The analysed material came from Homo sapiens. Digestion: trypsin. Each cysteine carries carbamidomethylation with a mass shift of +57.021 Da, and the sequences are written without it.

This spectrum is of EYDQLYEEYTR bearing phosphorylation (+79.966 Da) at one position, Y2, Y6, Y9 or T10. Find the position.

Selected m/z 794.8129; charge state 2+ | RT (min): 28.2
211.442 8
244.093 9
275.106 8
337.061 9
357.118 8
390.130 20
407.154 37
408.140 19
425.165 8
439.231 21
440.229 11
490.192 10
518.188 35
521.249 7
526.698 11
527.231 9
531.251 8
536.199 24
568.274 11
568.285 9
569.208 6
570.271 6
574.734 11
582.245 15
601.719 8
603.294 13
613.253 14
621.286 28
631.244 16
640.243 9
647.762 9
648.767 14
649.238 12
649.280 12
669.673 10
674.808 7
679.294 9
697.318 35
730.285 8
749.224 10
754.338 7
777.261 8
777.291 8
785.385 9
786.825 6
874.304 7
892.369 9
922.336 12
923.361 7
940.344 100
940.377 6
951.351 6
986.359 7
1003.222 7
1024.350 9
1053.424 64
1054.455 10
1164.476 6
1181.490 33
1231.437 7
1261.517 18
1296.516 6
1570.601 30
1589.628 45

The modification is located at Y6, i.e. EYDQLY(ph)EEYTR. Fits Y6, not Y9: y3+ at 439.231, y4+ at 568.274 and y5+ at 697.318. For y6+ at 940.344, y7+ at 1053.424 and y8+ at 1181.490, Y6 gives a match and placement on Y2 gives none. Y6, not T10, is consistent with y3+ at 439.231, y4+ at 568.274 and y5+ at 697.318.

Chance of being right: 0.99
Interpreted peaks: 244.09 (int(DQ)), 275.11 (b2-H2O+), 390.13 (b3-H2O+), 407.15 (int(YDQ)), 408.14 (b3+), 439.23 (y3+), 518.19 (b4-H2O+), 536.20 (b4+), 568.27 (y4+), 582.25 (y8-H2O++), 621.29 (a5+), 640.24 (y9-NH3++), 648.77 (y9++), 649.28 (b5+), 697.32 (y5+), 874.30 (b6-H2O+), 922.34 (y6-H2O+), 940.34 (y6+), 1053.42 (y7+), 1181.49 (y8+), 1296.52 (y9+)